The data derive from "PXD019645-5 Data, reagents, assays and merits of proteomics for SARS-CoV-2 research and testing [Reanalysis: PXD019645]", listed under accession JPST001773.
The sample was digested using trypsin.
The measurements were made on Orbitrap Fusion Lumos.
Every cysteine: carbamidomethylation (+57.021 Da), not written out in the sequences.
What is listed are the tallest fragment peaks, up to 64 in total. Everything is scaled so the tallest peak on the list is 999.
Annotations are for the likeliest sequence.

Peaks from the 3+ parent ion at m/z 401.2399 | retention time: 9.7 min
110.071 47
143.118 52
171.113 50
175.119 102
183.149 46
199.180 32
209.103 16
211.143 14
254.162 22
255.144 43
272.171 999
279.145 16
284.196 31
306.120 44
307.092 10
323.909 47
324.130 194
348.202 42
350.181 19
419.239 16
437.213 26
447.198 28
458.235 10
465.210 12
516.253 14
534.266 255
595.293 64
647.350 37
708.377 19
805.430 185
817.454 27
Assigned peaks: y1 at 175.12 | y2 at 272.17 | y4 at 458.24 | y5 at 595.29 | y6 at 708.38 | y7 at 805.43 | b2 at 171.11 | b3 at 284.20 | y2-H2O at 254.16 | y2-NH3 at 255.14 | a2 at 143.12 | IP-CO internal at 183.15 | HA internal at 209.10 | IP internal at 211.14 | HAD internal at 324.13 | PIH internal at 348.20 | PIHA internal at 419.24 | IHAD internal at 437.21 | PIHAD internal at 534.27 | imm H at 110.07
Potential peptides:
1. LGLIPIHADPR (prob. 99%)
Modified residues: none | Elemental formula: C55H92N16O14 | Monoisotopic mass: 1200.6979 Da | Mass error: -0.0 ppm | Cleavages seen: 8 of 10 | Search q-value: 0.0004 | Precursor neutral mass: 1200.698 Da | Order not shown by the fragments: L1-G2, A8-D9